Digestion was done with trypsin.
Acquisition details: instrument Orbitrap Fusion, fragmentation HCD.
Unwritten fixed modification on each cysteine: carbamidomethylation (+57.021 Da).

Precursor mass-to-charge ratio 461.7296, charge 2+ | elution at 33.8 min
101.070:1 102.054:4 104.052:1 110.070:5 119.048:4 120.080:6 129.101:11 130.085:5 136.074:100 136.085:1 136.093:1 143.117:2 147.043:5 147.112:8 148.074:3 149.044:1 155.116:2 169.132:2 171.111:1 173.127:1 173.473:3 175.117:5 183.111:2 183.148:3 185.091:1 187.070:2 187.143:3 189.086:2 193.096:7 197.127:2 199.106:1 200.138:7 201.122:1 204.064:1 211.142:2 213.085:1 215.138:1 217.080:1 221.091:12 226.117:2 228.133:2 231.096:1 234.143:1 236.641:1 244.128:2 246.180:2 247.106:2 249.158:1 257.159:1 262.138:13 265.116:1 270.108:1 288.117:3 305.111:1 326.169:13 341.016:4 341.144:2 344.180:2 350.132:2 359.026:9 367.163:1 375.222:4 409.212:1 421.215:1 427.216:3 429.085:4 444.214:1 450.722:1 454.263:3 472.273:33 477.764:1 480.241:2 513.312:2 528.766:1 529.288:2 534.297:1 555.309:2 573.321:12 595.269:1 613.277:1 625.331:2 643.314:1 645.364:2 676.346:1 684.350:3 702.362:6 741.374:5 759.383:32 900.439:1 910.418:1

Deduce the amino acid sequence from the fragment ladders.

The precursor, m/z 461.7296 with charge state 2+, has neutral mass 921.445 Da.

Stepping through the y ions from the C-terminus, beginning from water plus a proton (19.018):
y1 147.112: +128.094 = K
y2 262.138: +115.026 = D
y3 375.222: +113.084 = L/I
y4 472.273: +97.051 = P
y5 573.321: +101.048 = T
y6 702.362: +129.041 = E
y7 759.383: +57.021 = G
From the last y ion to the intact peptide (MH+): 163.07 = Y

b-ion series, N-terminus onward, starting at 1.007 (a proton):
b2 221.091: +220.084 = possibly G + Y (order not shown)
b3 350.132: +129.041 = E

Peptide match YGETPLDK; calc. mass 921.444 Da. The masses do not tell L from I, so that choice is not read from the ladders.

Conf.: 0.99
Fragment annotation:
102.054 immonium E
129.101 y(1)-H2O
130.085 y(1)-NH3
136.074 immonium Y
147.112 y(1)
171.111 internal TP-CO
183.148 internal PL-CO
187.070 internal GE
193.096 a(2)
199.106 internal TP
211.142 internal PL
213.085 internal ET-H2O
221.091 b(2)
231.096 internal ET
236.641 y(4)^2
244.128 y(2)-H2O
262.138 y(2)
270.108 internal GET-H2O
288.117 internal GET
326.169 internal PLD
350.132 b(3)
375.222 y(3)
427.216 internal TPLD
454.263 y(4)-H2O
472.273 y(4)
555.309 y(5)-H2O
573.321 y(5)
684.350 y(6)-H2O
702.362 y(6)
741.374 y(7)-H2O
759.383 y(7)